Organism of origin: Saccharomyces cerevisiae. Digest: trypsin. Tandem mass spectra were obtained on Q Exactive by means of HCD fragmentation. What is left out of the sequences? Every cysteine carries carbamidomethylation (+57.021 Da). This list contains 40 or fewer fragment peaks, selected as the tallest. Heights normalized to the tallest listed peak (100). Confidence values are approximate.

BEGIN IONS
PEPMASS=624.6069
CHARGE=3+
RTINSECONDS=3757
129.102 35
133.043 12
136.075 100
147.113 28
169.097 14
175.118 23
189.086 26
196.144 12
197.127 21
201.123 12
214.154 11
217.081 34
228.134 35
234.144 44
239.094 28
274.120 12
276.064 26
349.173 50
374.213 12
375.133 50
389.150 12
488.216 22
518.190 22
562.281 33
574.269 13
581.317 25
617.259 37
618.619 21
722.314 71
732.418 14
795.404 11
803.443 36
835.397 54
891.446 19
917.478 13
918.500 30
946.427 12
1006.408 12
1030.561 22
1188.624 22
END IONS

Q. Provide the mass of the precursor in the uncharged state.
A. (m/z − 1.00728) × 3 = 1870.799 Da.

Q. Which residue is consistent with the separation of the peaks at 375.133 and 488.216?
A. Gap: 113.083 | Match: leucine or isoleucine (L/I) | Residue mass: 113.084

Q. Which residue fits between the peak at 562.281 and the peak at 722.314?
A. The residue mass of cysteine (C) with carbamidomethylation is 160.031, which matches the gap of 160.033.

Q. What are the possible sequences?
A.
- VCDIEYEQLCNVDSK, 0.99

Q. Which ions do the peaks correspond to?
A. y1-H2O = 129.102, imm C(cam) = 133.043, imm Y = 136.075, y1 = 147.113, y2 = 234.144, internal LC = 274.120, internal CD = 276.064, y3 = 349.173, b3 = 375.133, internal CDI = 389.150, b4 = 488.216, internal CDIE = 518.190, y5 = 562.281, b5 = 617.259, y6 = 722.314, y7 = 835.397, y8-NH3 = 946.427

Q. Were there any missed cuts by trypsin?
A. No missed cleavages.